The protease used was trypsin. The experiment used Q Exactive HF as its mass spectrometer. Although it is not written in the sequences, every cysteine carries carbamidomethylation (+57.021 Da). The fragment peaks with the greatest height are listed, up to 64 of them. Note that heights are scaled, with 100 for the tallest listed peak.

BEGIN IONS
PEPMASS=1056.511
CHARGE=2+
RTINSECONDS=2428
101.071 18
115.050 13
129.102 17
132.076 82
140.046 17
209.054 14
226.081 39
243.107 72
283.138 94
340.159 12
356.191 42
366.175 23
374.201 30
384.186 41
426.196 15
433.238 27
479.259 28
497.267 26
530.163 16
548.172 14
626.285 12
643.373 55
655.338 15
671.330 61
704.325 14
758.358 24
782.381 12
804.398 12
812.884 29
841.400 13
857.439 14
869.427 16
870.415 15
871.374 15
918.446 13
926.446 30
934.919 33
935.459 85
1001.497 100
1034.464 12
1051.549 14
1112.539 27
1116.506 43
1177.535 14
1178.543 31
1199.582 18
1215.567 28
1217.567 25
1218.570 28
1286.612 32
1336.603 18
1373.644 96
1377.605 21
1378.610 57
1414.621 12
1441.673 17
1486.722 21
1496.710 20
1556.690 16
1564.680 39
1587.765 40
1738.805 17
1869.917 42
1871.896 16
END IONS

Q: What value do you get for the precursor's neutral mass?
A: 2111.007 Da, found by subtracting 1.00728 from the m/z and multiplying the difference by 2.

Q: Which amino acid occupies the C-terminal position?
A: Leucine or isoleucine (L/I).

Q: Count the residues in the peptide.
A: The peptide has 21 residues.

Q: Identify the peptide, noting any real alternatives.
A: NQPGQTISAVDKDSPAEQGGL, probability 99%

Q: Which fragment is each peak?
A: y(4) = 374.201; y(7) = 671.330; y(8) = 758.358; y(10) = 1001.497; y(11) = 1116.506; y(12) = 1215.567; y(13) = 1286.612; y(14) = 1373.644; y(15) = 1486.722; y(16) = 1587.765; y(19) = 1869.917; y(19) 2+ = 935.459; b(2) = 243.107; b(3) = 340.159; b(6) = 626.285; b(14) = 1441.673; b(17) = 1738.805; y(4)-H2O = 356.191; y(19)-H2O 2+ = 926.446; b(2)-NH3 = 226.081; internal GG = 115.050; internal QPG = 283.138; internal PGQT = 384.186; internal PAEQ = 426.196; internal PGQTI = 497.267; imm. Q = 101.071

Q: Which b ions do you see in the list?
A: b2, b3, b6, b14 and b17.

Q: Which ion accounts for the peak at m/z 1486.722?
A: m/z 1486.722 is identified as y(15), representing the last 15 residues (ISAVDKDSPAEQGGL), charge 1+.

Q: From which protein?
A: Na(+)/H(+) exchange regulatory cofactor NHE-RF1-like (LOC116300885, A0A6P8IG82, Actinia tenebrosa), residues 31 to 51.

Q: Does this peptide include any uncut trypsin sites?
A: 1 missed, following K12.